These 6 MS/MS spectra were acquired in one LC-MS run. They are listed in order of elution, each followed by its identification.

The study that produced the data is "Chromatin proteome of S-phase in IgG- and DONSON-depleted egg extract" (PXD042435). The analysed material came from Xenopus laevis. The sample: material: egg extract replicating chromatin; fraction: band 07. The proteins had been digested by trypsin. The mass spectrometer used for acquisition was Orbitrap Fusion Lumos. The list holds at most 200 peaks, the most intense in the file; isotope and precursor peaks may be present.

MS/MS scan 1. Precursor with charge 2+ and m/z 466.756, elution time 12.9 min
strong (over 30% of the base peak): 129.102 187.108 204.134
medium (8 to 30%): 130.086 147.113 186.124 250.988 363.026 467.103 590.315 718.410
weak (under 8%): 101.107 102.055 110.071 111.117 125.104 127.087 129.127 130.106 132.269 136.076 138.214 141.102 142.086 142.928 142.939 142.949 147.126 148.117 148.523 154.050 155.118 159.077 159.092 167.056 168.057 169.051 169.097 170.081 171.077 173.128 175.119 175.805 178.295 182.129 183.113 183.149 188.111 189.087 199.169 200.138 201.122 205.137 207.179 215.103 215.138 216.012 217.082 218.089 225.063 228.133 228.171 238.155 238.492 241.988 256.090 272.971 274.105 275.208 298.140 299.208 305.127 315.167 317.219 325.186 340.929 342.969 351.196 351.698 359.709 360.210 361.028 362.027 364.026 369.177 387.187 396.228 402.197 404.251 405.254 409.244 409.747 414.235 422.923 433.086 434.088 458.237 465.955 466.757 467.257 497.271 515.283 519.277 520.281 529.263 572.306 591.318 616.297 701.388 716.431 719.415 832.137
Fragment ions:
- imm K, 101.107
- y1-H2O, 129.102
- y1-NH3, 130.086
- y1-H2O iso1, 130.106
- y1, 147.113
- y1 iso1, 148.117
- int. SI-CO, 173.128
- int. SI-H2O, 183.113
- y2-H2O, 186.124
- a2, 187.108
- a2 iso1, 188.111
- int. KA, 200.138
- int. SI, 201.122
- y2, 204.134
- y2 iso1, 205.137
- b2, 215.103
- int. VK, 228.171
- int. ADS, 274.105
- y3-H2O, 299.208
- int. KAD, 315.167
- y3, 317.219
- b3-H2O, 325.186
- y7-NH3 2+, 351.196
- y7-NH3 2+ iso1, 351.698
- y7 2+, 359.709
- y7 2+ iso1, 360.210
- int. ADSI, 387.187
- b4-H2O, 396.228
- int. KADS, 402.197
- y4, 404.251
- y4 iso1, 405.254
- y8 2+, 409.244
- y8 2+ iso1, 409.747
- b4, 414.235
- precursor 2+, 466.757
- precursor 2+ iso1, 467.257
- y5, 519.277
- y5 iso1, 520.281
- b5, 529.263
- y6-H2O, 572.306
- y6, 590.315
- y6 iso1, 591.318
- b6, 616.297
- y7-NH3, 701.388
- y7, 718.410
- y7 iso1, 719.415
Potential peptides:
1. DVKADSIGK 99%
Chemical formula: C39H69N11O15
Calculated monoisotopic mass: 931.4975 Da
Cleavages seen: 8 of 8

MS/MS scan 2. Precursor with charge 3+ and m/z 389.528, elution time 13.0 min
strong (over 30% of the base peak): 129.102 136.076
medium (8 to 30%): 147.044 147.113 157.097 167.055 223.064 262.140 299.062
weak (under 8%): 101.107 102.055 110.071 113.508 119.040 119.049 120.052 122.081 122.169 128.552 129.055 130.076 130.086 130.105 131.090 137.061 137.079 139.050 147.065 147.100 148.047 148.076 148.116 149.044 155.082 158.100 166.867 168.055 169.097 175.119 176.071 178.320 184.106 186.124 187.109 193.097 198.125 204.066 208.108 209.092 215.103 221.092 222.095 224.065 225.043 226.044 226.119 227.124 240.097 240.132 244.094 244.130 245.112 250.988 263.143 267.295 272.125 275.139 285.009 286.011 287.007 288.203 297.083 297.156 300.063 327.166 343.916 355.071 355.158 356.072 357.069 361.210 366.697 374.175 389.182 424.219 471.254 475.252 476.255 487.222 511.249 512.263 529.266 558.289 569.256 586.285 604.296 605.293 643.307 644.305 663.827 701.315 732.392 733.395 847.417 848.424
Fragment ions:
- imm K, 101.107
- imm E, 102.055
- y1-H2O, 129.102
- y1-NH3, 130.086
- y1-H2O iso1, 130.105
- y1-NH3 iso1, 131.090
- imm Y, 136.076
- imm Y iso1, 137.079
- y1, 147.113
- y1 iso1, 148.116
- int. GV, 157.097
- int. GV iso1, 158.100
- int. VD-CO, 187.109
- a2, 193.097
- int. VD, 215.103
- b2, 221.092
- b2 iso1, 222.095
- int. EN, 244.094
- y2-H2O, 244.130
- y2-NH3, 245.112
- y2, 262.140
- y2 iso1, 263.143
- int. GVD, 272.125
- y3, 361.210
- y6 2+, 366.697
- int. KENV, 471.254
- y4, 475.252
- y4 iso1, 476.255
- y5-H2O, 586.285
- y5, 604.296
- y6, 732.392
- y6 iso1, 733.395
- y7, 847.417
- y7 iso1, 848.424
Potential peptides:
1. YGVDKENVDK 99%
Chemical formula: C50H79N13O19
Calculated monoisotopic mass: 1165.5615 Da
Cleavages seen: 8 of 9

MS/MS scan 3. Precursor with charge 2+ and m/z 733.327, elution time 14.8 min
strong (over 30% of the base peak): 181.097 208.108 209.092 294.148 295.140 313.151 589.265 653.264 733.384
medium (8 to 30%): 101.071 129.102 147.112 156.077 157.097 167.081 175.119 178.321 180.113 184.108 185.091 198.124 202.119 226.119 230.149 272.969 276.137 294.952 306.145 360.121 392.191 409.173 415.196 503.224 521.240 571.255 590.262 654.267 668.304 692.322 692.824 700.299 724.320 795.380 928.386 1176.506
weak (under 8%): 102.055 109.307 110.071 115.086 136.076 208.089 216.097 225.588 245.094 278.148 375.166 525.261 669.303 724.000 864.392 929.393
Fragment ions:
- a1, 101.071
- y1-H2O, 129.102
- y1, 147.112
- int. PS-CO, 157.097
- int. PS-H2O, 167.081
- int. PS, 185.091
- a2, 198.124
- b2-H2O, 208.108
- b2-NH3, 209.092
- int. SQ, 216.097
- b2, 226.119
- y2-CH4SO, 230.149
- int. PM(ox), 245.094
- y2-H2O, 276.137
- y2, 294.148
- int. PSQ-H2O, 295.140
- b3-NH3, 306.145
- int. PSQ, 313.151
- int. PM(ox)D, 360.121
- b4-H2O, 392.191
- y3, 409.173
- b5-NH3, 521.240
- y5-CH4SO, 589.265
- y5, 653.264
- y5 iso1, 654.267
- b6-NH3, 668.304
- b6-NH3 iso1, 669.303
- precursor-H2O 2+, 724.320
- b7-H2O, 795.380
- y7-CH4SO, 864.392
- y7, 928.386
- y7 iso1, 929.393
Potential peptides:
1. QPPSQFQPM(ox)DM(ox)K 99%
Chemical formula: C62H96N16O21S2
Calculated monoisotopic mass: 1464.6377 Da
Cleavages seen: 6 of 11
Protein match: DNA replication licensing factor mcm7-B (mcm7-b, Q7ZXB1)
Position in protein: 545-556

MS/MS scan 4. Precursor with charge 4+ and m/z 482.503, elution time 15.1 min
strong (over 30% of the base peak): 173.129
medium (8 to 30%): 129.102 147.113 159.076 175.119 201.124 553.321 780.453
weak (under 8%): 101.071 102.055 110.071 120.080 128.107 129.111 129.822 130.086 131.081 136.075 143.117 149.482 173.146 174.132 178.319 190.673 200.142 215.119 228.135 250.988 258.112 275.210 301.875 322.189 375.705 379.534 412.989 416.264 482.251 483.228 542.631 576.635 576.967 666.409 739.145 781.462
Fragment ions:
- imm Q, 101.071
- imm E, 102.055
- imm H, 110.071
- int. TG-CO, 131.081
- int. TG, 159.076
- a2, 173.129
- a2 iso1, 174.132
- y1, 175.119
- int. IN-CO, 200.142
- b2, 201.124
- int. IN, 228.135
- int. QE, 258.112
- y3, 416.264
- y4, 553.321
- y5, 666.409
- y6, 780.453
- y6 iso1, 781.462
Potential peptides:
1. TVTGSGHQEHINIHQLR 90%
Chemical formula: C81H131N29O26
Calculated monoisotopic mass: 1925.9820 Da
Cleavages seen: 6 of 16

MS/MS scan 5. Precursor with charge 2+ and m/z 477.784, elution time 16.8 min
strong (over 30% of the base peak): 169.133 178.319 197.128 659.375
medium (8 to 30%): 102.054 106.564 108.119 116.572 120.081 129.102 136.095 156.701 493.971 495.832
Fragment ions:
- y1-H2O, 129.102
- a2, 169.133
- b2, 197.128
- y6, 659.375
Potential peptides:
1. VPVPLNSTK 90%
Chemical formula: C43H75N11O13
Calculated monoisotopic mass: 953.5546 Da
Cleavages seen: 2 of 8
Protein match: Zinc fingers and homeoboxes protein 2 (zhx2.S, A0A1L8FTV3)
Position in protein: 240-248

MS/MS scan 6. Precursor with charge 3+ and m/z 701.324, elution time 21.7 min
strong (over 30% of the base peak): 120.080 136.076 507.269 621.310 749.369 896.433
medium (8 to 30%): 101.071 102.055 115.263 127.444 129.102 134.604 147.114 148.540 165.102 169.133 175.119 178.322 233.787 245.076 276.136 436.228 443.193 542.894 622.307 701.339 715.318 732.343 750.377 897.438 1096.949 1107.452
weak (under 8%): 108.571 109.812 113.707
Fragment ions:
- imm Q, 101.071
- a1, 102.055
- imm F, 120.080
- imm Y, 136.076
- y1, 175.119
- int. DE, 245.076
- int. FQ, 276.136
- y3, 436.228
- y4, 507.269
- y5, 621.310
- y6-NH3, 732.343
- y6, 749.369
- y6 iso1, 750.377
- y7, 896.433
- y7 iso1, 897.438
- b9, 1107.452
Potential peptides:
1. EKNEQAYDEVFQNANFR 90%
Chemical formula: C91H132N26O32
Calculated monoisotopic mass: 2100.9501 Da
Cleavages seen: 7 of 16